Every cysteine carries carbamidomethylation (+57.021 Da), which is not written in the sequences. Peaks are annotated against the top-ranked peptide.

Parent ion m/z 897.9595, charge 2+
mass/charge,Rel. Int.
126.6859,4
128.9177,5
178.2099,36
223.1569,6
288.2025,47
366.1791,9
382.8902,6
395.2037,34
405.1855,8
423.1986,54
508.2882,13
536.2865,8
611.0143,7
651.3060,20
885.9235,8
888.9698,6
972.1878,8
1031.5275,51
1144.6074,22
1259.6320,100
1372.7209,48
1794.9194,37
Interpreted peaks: 288.20 [y2] | 1031.53 [y9] | 1144.61 [y10] | 1259.63 [y11] | 1372.72 [y12] | 423.20 [b4] | 536.29 [b5] | 651.31 [b6] | 405.19 [b4-H2O] | 395.20 [a4] | 508.29 [a5] | 1794.92 [precursor] | 366.18 [int. DHI]
Best hit: VADHIDISNGLAWDLR
Match probability: 90%
Modifications: none
Molecular formula: C79H123N23O25
Monoisotopic mass: 1793.9060 Da
Precursor mass error: -0.9 ppm
Cleavages seen: 5 of 15
Observed mass: 1793.904 Da
Stretches of unproven order: V1-H4, S8-D14, L15-R16

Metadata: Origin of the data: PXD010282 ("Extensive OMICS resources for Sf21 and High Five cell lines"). The study covers Spodoptera frugiperda and Trichoplusia ni. Recorded for this sample: strain: High Five; material: cells; extract: tryptic peptides, high pH reversed-phase prefractionated; method: MaxQuant Andromeda peak list, HCD FTMS. Digestion protease: trypsin. Peaks come from MaxQuant's processed lists, in which most multiply charged fragments are given as 1+.